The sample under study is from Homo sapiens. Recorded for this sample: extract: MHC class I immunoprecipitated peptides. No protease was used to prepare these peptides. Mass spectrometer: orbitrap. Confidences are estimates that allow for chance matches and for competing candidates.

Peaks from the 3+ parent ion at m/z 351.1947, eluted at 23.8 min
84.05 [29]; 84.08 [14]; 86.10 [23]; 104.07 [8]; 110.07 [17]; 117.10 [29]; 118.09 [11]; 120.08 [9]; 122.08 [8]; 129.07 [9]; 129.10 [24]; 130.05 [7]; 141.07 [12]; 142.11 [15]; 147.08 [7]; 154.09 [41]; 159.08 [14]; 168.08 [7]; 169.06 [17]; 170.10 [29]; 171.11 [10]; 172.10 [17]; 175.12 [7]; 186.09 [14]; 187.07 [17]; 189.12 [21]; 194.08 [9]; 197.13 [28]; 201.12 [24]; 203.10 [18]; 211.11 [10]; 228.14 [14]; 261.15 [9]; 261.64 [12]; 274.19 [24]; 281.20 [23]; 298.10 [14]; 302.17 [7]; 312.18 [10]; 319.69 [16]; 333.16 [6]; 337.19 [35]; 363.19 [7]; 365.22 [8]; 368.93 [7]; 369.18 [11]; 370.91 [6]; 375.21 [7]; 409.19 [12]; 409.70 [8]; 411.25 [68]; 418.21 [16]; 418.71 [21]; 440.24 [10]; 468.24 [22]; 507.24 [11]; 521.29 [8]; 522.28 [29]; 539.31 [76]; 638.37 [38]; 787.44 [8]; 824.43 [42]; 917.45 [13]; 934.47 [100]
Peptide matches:
#1 VQGEVQHRV | secure, 99%
Elemental formula: C44H74N16O14; Precursor mass error: +5.0 ppm; Cleavages seen: 6 of 8; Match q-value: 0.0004; Species: Homo sapiens; Measured neutral mass: 1050.562 Da; Residues the ladder does not order: V1-Q2, G3-E4
Annotated peaks: 84.05 is immonium E-H2O, 110.07 is immonium H, 118.09 is y1+, 159.08 is GE-CO internal, 169.06 is GE-H2O internal, 186.09 is QG internal, 187.07 is GE internal, 211.11 is b2-NH3+, 228.14 is b2+, 261.64 is y4-NH3++, 274.19 is y2+, 319.69 is y5++, 375.21 is y6-H2O++, 411.25 is y3+, 468.24 is y8-NH3++, 521.29 is y4-H2O+, 522.28 is y4-NH3+, 539.31 is y4+, 638.37 is y5+, 824.43 is y7+